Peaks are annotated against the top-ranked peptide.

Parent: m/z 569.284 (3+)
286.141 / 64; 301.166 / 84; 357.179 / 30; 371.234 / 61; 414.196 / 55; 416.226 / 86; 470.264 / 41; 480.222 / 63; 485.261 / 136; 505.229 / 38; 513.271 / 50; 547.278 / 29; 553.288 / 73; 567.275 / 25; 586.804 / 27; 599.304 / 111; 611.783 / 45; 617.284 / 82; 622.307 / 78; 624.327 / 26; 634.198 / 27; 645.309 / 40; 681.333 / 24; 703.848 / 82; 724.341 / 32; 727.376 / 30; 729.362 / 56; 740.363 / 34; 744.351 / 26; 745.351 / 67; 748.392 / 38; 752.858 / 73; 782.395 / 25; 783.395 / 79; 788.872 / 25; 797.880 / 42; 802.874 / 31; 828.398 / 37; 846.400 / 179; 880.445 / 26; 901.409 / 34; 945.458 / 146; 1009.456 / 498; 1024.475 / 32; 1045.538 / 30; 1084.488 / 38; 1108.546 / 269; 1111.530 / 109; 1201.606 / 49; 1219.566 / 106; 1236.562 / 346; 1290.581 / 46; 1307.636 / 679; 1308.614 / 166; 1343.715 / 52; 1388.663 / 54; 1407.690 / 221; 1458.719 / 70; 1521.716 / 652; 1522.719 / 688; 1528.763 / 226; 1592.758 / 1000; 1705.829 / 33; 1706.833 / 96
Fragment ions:
m/z 480.222: y4
m/z 617.284: y5 +H
m/z 745.351: y6 +Q
m/z 846.400: y7 +T
m/z 1009.456: y8 +Y
m/z 505.229: y8(2+)
m/z 1236.562: y10 +QV
m/z 1307.636: y11 +A
m/z 703.848: y12(2+) +V
m/z 1521.716: y13 +D
m/z 1592.758: y14 +A
m/z 470.264: b5
m/z 416.226: y4-64
m/z 553.288: y5-64
m/z 782.395: y7-64
m/z 945.458: y8-64
m/z 1219.566: y10-17
m/z 1290.581: y11-17
m/z 645.309: y11-18(2+)
m/z 1388.663: y12-18
m/z 752.858: y13-17(2+)
m/z 1528.763: y14-64
m/z 1705.829: p
m/z 286.141: ADV internal
m/z 357.179: ADVA internal
m/z 1522.719: y13 iso1
Best match: IADVAQVYTQHASM(ox)R [99%]
Modified residues: oxidation on M14
Chemical formula: C72H116N22O24S
Monoisotopic mass: 1704.8254 Da
Bonds covered: 10 of 14
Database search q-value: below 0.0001
Precursor neutral mass: 1704.830 Da
Residues the ladder does not order: Q6-V7, A12-R15

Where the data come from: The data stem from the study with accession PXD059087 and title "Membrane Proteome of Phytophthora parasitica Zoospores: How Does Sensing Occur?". Organism: Phytophthora nicotianae. Recorded for this sample: material: zoospore flagella membrane fraction; time: zoospore stage; medium: V8 liquid medium, then 2% water agar for 7 days, zoospores released in water; extract: membrane-enriched (Mem-PER), SDS-PAGE gel band in-gel tryptic digest. Peptides were generated by digestion with trypsin. Measurements were performed with timsTOF Pro as the instrument.